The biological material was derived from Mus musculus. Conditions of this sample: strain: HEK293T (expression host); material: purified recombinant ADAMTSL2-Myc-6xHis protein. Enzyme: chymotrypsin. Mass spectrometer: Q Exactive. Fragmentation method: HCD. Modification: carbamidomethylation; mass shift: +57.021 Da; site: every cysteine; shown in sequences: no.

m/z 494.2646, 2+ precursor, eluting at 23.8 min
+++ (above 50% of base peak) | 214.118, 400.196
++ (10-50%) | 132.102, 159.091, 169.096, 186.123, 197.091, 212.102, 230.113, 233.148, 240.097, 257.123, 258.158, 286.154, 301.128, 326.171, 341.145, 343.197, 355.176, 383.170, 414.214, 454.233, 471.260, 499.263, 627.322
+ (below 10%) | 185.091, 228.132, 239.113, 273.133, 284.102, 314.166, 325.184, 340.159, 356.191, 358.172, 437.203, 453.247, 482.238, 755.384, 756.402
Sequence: VNWVQQTL - 99%
Calculated mass: 986.5185 Da
Mass error: -3.9 ppm
Share of listed intensity explained: 75%
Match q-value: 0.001
Order taken from the database: V1-N2
Fragment annotation:
m/z 132.102: y1+
m/z 159.091: imm(W)
m/z 186.123: a2+
m/z 197.091: b2-NH3+
m/z 212.102: int. QT-H2O
m/z 214.118: b2+
m/z 228.132: int. VQ
m/z 230.113: int. QT
m/z 233.148: y2+
m/z 257.123: int. QQ
m/z 258.158: int. WV-CO
m/z 273.133: int. NW-CO
m/z 286.154: int. WV
m/z 301.128: int. NW
m/z 340.159: int. QQT-H2O
m/z 343.197: y3-H2O+
m/z 356.191: int. VQQ
m/z 358.172: int. QQT
m/z 383.170: b3-NH3+
m/z 400.196: b3+
m/z 414.214: int. WVQ
m/z 482.238: b4-NH3+
m/z 499.263: b4+
m/z 627.322: b5+
m/z 755.384: b6+
m/z 756.402: y6-H2O+